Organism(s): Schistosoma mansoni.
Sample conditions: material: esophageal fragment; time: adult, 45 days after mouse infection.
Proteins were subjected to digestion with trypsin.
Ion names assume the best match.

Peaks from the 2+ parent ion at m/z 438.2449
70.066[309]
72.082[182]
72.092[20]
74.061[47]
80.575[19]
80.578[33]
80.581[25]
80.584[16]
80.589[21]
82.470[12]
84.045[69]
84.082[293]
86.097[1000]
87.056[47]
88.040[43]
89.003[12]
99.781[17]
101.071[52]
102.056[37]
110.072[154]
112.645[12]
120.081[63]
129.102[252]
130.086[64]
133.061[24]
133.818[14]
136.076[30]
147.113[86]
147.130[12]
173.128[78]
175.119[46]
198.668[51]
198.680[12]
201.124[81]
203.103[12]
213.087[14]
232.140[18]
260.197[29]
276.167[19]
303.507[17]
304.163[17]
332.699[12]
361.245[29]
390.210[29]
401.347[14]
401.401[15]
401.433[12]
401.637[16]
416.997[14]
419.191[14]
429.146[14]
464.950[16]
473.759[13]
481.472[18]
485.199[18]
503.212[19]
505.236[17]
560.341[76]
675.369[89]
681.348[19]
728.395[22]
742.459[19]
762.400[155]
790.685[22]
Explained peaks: y1 = 147.113 | y2 = 260.197 | y3 = 361.245 | y5 = 560.341 | y6 = 675.369 | y7 = 762.400 | b2 = 201.124 | y1-H2O = 129.102 | y1-NH3 = 130.086 | a2 = 173.128 | Imm-T = 74.061 | Imm-Q-NH3 = 84.045 | Imm-K-NH3 = 84.082 | Imm-L/I = 86.097 | Imm-D = 88.040 | Imm-Q = 101.071
ID: LSDAQTLK (confidence 0.99)
Modifications: none
Calculated monoisotopic mass: 874.4760 Da
Intensity explained: 61%
Bond coverage: 6 of 7
Residues the ladder does not order: A4-Q5